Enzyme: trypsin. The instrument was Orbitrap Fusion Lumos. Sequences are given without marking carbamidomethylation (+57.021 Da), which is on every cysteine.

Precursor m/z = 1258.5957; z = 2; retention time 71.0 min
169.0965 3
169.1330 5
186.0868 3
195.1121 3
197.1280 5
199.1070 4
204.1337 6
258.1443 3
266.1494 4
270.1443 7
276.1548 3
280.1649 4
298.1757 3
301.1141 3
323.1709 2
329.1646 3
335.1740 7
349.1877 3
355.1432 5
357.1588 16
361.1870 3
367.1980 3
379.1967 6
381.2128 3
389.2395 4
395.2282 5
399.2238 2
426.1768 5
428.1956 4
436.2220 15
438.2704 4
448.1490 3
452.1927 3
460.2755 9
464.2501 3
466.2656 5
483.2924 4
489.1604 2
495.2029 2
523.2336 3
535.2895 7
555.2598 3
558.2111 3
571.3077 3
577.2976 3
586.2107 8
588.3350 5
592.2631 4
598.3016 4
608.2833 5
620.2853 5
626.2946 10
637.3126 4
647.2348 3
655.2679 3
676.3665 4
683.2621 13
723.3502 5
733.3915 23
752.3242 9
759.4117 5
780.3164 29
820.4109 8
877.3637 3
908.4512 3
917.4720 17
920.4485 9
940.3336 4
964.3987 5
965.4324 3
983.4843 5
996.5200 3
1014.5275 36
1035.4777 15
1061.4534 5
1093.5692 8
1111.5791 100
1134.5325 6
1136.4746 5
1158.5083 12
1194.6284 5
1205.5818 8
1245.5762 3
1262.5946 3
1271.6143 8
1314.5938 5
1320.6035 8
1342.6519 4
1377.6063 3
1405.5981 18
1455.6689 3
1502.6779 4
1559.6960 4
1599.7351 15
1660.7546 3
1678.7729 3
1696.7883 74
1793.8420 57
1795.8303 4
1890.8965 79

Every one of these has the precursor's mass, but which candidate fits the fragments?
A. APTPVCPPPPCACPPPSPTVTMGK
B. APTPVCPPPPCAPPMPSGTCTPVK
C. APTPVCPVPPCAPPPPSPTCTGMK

Answer: A
The counts of b and y ions that match are 24 for A, 17 for B and 10 for C.

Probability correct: 0.99
Fragment annotation: 169.10 [b2]; 169.13 [internal PV-CO]; 195.11 [internal PP]; 197.13 [internal PV]; 199.11 [internal PT]; 204.13 [y2]; 270.14 [b3]; 280.16 [internal TPV-H2O]; 298.18 [internal TPV]; 335.17 [y3]; 349.19 [b4-H2O]; 355.14 [internal CPP]; 357.16 [internal PVC]; 367.20 [b4]; 379.20 [internal PPPS]; 395.23 [internal PTPV]; 399.22 [internal PTVT]; 436.22 [y4]; 438.27 [a5]; 466.27 [b5]; 489.16 [internal PCAC]; 523.23 [internal PPPCA]; 535.29 [y5]; 555.26 [internal PTPVC]; 577.30 [internal PPPSPT]; 586.21 [internal PPCAC]; 598.30 [a6]; 608.28 [b6-H2O]; 620.29 [internal PPPPCA]; 626.29 [b6]; 683.26 [internal PPPCAC]; 723.35 [b7]; 733.39 [y7]; 820.41 [b8]; 917.47 [b9]; 996.52 [y10-H2O]; 1014.53 [b10]; 1093.57 [y11-H2O]; 1111.58 [y11]; 1245.58 [b12]; 1271.61 [y12]; 1342.65 [y13]; 1377.61 [a13]; 1405.60 [b13]; 1502.68 [b14]; 1599.74 [b15]; 1678.77 [b16-H2O]; 1696.79 [b16]; 1793.84 [y17]; 1890.90 [y18]